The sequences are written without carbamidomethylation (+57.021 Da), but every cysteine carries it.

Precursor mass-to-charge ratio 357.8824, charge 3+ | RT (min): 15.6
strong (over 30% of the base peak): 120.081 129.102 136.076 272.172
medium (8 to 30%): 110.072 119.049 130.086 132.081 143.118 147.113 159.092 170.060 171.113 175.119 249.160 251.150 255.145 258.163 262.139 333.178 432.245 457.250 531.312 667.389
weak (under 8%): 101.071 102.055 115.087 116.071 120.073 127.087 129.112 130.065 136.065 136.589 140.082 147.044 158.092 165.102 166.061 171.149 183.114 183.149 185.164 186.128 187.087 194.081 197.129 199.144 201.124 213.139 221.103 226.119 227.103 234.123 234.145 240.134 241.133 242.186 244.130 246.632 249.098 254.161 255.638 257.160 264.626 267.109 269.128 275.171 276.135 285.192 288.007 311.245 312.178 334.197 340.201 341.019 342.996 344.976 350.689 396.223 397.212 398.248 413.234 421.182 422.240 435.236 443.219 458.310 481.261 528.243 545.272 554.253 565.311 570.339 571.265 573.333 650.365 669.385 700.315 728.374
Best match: YLKPLGQPR (99%)
Molecular formula: C50H82N14O12; Backbone bonds with an ion: 6 of 8; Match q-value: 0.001; Order taken from the database: Y1-L2, G6-Q7
Matched peaks: 175.12 [y(1)]; 272.17 [y(2)]; 136.59 [y(2) 2+]; 457.25 [y(4)]; 570.34 [y(5)]; 667.39 [y(6)]; 334.20 [y(6) 2+]; 398.25 [y(7) 2+]; 158.09 [y(1)-NH3]; 254.16 [y(2)-H2O]; 255.15 [y(2)-NH3]; 650.37 [y(6)-NH3]; 249.16 [a(2)]; 396.22 [internal PLGQ]; 101.07 [imm. Q]; 129.11 [imm. R]; 136.08 [imm. Y]

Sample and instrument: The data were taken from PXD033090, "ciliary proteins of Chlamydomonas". Sample organism: Chlamydomonas reinhardtii. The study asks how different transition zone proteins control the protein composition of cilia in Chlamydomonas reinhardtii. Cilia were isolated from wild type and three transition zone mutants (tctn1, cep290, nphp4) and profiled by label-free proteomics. Conditions of this sample: strain: 21gr (CC-1690, mt+); genotype: wild type; material: cilia. Protease: trypsin. The instrument was Q Exactive HF, and the fragmentation method was HCD.